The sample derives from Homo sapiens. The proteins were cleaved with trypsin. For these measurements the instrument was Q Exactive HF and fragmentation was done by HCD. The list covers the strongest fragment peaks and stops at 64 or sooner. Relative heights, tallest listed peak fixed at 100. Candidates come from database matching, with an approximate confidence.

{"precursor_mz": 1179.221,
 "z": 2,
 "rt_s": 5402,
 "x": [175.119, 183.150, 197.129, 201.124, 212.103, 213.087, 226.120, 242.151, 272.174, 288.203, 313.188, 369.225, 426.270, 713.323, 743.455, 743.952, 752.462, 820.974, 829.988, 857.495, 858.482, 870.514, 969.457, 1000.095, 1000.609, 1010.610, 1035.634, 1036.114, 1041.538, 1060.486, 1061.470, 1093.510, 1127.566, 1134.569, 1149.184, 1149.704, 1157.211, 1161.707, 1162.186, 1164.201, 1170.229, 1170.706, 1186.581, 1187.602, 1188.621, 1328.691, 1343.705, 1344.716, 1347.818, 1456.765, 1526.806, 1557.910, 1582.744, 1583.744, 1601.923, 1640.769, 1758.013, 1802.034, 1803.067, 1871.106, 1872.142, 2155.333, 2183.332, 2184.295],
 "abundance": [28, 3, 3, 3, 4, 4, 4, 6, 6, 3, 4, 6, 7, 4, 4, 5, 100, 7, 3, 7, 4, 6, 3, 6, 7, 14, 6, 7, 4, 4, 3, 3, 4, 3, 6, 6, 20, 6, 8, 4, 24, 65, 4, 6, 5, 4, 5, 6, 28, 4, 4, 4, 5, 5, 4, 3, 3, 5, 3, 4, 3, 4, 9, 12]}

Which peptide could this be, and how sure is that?
ALGLAISLDRPHTVLTVIQAIR
Estimated confidence: 90%

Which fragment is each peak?
y1 at 175.12, internal-IS at 201.12, b3 at 242.15, y2 at 288.20, internal-IQA at 313.19, b5 at 426.27, y13-H2O(2+) at 743.46, y13-NH3(2+) at 743.95, y13(2+) at 752.46, b16-H2O(2+) at 820.97, b16(2+) at 829.99, y15-H2O(2+) at 857.50, b17-H2O(2+) at 870.51, b19(2+) at 1000.10, b10 at 1010.61, parent-NH3(2+) at 1170.71, y12 at 1347.82, b15 at 1557.91, y14-NH3 at 1601.92, b17 at 1758.01, y16-NH3 at 1802.03, b18 at 1871.11, b21 at 2183.33

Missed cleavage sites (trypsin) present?
No site was missed.

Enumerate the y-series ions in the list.
y1, y2, y12 and y13.